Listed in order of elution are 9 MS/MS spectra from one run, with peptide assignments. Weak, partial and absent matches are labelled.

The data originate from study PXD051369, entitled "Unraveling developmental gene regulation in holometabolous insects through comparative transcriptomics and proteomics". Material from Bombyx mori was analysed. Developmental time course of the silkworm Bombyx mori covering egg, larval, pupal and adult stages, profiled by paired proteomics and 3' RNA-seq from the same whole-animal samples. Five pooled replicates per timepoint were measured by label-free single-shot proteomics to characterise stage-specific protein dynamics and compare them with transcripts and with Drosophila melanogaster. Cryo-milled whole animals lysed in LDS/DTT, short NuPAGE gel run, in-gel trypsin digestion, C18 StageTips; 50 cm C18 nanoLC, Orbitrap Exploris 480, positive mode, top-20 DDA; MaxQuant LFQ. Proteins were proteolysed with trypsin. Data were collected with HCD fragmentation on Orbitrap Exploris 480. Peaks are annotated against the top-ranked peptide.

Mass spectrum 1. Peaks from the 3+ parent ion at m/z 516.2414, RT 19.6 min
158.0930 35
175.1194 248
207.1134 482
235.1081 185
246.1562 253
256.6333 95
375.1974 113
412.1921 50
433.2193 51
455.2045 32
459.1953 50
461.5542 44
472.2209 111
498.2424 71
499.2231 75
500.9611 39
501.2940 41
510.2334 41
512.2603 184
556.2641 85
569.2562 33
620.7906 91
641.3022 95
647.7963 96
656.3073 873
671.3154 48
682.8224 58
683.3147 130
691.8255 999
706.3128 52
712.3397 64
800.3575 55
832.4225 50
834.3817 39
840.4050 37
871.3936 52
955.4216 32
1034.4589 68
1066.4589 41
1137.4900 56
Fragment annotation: 175.1194 [y1], 246.1562 [y2], 375.1974 [y3], 512.2603 [y4], 256.6333 [y4(2+)], 641.3022 [y5], 712.3397 [y6], 840.4050 [y7], 955.4216 [y8], 556.2641 [y9(2+)], 620.7906 [y10(2+)], 656.3073 [y11(2+)], 691.8255 [y12(2+)], 461.5542 [y12(3+)], 235.1081 [b2], 706.3128 [b6], 834.3817 [b7], 1034.4589 [b9], 158.0930 [y1-17], 412.1921 [y7-17(2+)], 647.7963 [y11-17(2+)], 682.8224 [y12-18(2+)], 683.3147 [y12-17(2+)], 207.1134 [a2], 510.2334 [precursor-17(3+)]
Suggested sequence: YAAERDQAEHEAR via the M+1 peak
Conf.: 99%
Modified residues: none

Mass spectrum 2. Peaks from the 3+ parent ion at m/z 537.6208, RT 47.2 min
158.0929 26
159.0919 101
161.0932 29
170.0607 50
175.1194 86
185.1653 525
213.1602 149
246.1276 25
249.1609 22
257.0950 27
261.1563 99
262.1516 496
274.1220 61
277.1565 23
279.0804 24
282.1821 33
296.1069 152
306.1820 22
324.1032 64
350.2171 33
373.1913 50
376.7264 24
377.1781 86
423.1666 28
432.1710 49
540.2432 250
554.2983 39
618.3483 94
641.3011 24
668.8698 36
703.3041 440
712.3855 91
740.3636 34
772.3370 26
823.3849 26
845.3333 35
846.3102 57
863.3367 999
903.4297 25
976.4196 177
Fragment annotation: 618.3483 [y10(2+)], 668.8698 [y11(2+)], 712.3855 [y12(2+)], 274.1220 [b2], 540.2432 [b9-18(2+)], 246.1276 [a2], 159.0919 [immonium W]
Suggested sequence: WSTPERPDQIRPK via the M+1 peak
Conf.: 60%

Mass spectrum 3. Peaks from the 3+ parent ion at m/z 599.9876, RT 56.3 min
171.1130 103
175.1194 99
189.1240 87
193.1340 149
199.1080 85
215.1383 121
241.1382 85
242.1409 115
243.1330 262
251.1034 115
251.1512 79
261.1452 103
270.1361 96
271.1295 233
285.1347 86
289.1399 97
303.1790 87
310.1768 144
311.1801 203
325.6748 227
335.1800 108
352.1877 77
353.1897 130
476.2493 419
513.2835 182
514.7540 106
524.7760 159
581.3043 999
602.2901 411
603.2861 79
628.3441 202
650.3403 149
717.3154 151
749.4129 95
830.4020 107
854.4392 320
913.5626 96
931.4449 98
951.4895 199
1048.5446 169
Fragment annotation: 175.1194 [y1], 303.1790 [y2], 628.3441 [y5], 854.4392 [y7], 951.4895 [y8], 476.2493 [y8(2+)], 1048.5446 [y9], 524.7760 [y9(2+)], 251.1512 [b2], 513.2835 [b4], 650.3403 [b5], 325.6748 [b5(2+)], 749.4129 [b6]
Suggested sequence: HIYVHVPPPEPVEQR via the M+1 peak
Conf.: 99%
Modified residues: none

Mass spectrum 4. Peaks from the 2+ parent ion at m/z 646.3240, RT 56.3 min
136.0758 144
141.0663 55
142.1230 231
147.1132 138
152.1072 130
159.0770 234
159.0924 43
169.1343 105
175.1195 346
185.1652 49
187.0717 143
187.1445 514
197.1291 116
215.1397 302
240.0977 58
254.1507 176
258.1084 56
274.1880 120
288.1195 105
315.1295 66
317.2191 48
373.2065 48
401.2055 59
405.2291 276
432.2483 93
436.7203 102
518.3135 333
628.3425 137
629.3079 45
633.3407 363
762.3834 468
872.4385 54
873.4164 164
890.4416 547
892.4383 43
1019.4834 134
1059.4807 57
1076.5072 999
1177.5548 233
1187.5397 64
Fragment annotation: 175.1195 [y1], 274.1880 [y2], 405.2291 [y3], 518.3135 [y4], 633.3407 [y5], 762.3834 [y6], 890.4416 [y7], 1019.4834 [y8], 1076.5072 [y9], 1177.5548 [y10], 215.1397 [b2], 401.2055 [b4], 872.4385 [y7-18], 873.4164 [y7-17], 436.7203 [y7-18(2+)], 1059.4807 [y9-17], 197.1291 [b2-18], 254.1507 [b3-18], 187.1445 [a2], 373.2065 [a4], 141.0663 [int. TG-18], 159.0770 [int. TG], 187.0717 [int. GE], 240.0977 [int. EQ-18], 258.1084 [int. EQ], 288.1195 [int. TGE], 315.1295 [int. GEQ]
Suggested sequence: LTGEQEDIMVR via the M+1 peak
Conf.: 99%
Modified residues: none

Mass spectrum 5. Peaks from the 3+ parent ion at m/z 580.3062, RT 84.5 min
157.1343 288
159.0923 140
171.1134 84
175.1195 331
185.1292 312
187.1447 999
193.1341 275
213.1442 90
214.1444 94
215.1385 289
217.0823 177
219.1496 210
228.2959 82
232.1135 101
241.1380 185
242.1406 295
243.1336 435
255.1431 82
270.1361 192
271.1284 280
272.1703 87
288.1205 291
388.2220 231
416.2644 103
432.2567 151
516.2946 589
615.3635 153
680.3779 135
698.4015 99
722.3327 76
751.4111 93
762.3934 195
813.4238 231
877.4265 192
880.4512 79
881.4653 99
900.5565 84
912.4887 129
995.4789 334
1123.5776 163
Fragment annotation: 175.1195 [y1], 416.2644 [y3], 680.3779 [y5], 751.4111 [y6], 880.4512 [y7], 995.4789 [y8], 1123.5776 [y9], 762.3934 [y13(2+)], 215.1385 [b2], 187.1447 [a2], 288.1205 [int. TDA]
Suggested sequence: TITDALKDEATYLQR via the M+1 peak
Conf.: 99%
Modified residues: none

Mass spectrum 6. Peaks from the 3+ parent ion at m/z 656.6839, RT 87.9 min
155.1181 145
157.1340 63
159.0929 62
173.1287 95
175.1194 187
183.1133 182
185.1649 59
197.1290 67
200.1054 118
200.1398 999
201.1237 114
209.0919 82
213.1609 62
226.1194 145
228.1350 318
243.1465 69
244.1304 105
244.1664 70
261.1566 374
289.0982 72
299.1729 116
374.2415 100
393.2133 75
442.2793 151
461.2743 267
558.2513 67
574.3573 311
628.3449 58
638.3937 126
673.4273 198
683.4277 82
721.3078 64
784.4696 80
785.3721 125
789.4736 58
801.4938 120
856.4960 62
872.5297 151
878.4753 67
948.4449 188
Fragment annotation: 261.1566 [y2], 374.2415 [y3], 461.2743 [y4], 574.3573 [y5], 673.4273 [y6], 801.4938 [y7], 872.5297 [y8], 228.1350 [b2], 299.1729 [b3], 948.4449 [b8], 243.1465 [y2-18], 244.1304 [y2-17], 200.1398 [a2], 173.1287 [int. LS-28], 183.1133 [int. LS-18], 185.1649 [int. VL-28], 200.1054 [int. AQ], 201.1237 [int. LS], 213.1609 [int. VL]
Suggested sequence: NIANKDEYFAQVLSINK via the M+1 peak
Conf.: 99%
Modified residues: none

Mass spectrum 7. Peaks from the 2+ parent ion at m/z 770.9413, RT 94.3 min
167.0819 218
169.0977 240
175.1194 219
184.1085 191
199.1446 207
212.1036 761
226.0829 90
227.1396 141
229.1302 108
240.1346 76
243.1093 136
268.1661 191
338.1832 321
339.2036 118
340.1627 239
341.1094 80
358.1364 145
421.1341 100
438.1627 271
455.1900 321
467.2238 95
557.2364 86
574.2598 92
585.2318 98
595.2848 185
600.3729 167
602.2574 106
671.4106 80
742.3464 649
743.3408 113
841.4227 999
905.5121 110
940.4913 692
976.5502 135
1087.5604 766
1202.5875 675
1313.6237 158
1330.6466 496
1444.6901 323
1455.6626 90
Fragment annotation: 600.3729 [y6], 671.4106 [y7], 905.5121 [y9], 976.5502 [y10], 227.1396 [b2], 199.1446 [a2]
Suggested sequence: (ac)-AIAPAVAYAAPAVVSK
Conf.: 35%

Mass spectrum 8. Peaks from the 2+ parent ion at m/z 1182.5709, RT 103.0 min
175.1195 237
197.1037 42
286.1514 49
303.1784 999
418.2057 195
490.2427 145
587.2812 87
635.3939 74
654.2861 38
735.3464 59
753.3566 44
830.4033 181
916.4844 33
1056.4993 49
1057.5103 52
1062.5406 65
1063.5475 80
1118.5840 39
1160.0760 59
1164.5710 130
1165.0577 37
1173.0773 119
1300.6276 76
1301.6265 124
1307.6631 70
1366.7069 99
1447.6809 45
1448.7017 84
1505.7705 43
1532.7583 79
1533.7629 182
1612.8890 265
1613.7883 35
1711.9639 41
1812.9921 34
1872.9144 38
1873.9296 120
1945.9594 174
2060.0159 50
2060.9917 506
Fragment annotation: 175.1195 [y1], 303.1784 [y2], 418.2057 [y3], 830.4033 [y7], 1056.4993 [y9], 1300.6276 [y11], 1447.6809 [y12], 1873.9296 [y16], 490.2427 [b4], 1307.6631 [b11], 1533.7629 [b13], 1945.9594 [b17], 2060.9917 [b18], 286.1514 [y2-17], 197.1037 [b2-17], 1613.7883 [b14-17], 1173.0773 [precursor-18(2+)], 1057.5103 [y9 iso1], 1301.6265 [y11 iso1]
Suggested sequence: GRFEPTQ(deam)VFPFPEPLSDDQR via the M+1 peak
Conf.: 45%
Competing matches: GRFEPTQVFPFPEPLSDDQR via the M+2 peak 45%

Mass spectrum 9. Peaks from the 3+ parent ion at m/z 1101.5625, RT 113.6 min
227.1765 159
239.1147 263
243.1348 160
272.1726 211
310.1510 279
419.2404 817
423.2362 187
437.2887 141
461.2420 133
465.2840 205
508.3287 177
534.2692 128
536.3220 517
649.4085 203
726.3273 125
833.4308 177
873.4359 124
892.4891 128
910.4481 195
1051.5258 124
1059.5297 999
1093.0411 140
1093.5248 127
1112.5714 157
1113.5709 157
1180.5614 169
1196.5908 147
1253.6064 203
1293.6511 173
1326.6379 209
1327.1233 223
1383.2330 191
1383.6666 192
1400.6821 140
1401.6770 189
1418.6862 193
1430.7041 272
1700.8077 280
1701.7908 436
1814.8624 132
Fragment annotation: 272.1726 [y2], 419.2404 [y3], 534.2692 [y4], 833.4308 [y6], 1059.5297 [y8], 1196.5908 [y9], 1253.6064 [y10], 1400.6821 [y11], 1701.7908 [y14], 1814.8624 [y15], 1418.6862 [y25(2+)], 227.1765 [b2], 465.2840 [b4], 536.3220 [b5], 649.4085 [b6], 892.4891 [b9], 1112.5714 [b11], 1383.6666 [y11-17], 437.2887 [a4], 508.3287 [a5], 239.1147 [int. TH], 310.1510 [int. THA], 423.2362 [int. ITHA], 1113.5709 [b11 iso1], 1401.6770 [y11 iso1]
Suggested sequence: LITHALGGEGYLNFIGN(deam)EFGHPEWLDFPR via the M+2 peak
Conf.: 70%
Competing matches: LITHALGGEGYLNFIGNEFGHPEWLDFPR via the M+3 peak 10%; LITHALGGEGYLN(deam)FIGNEFGHPEWLDFPR via the M+2 peak 5%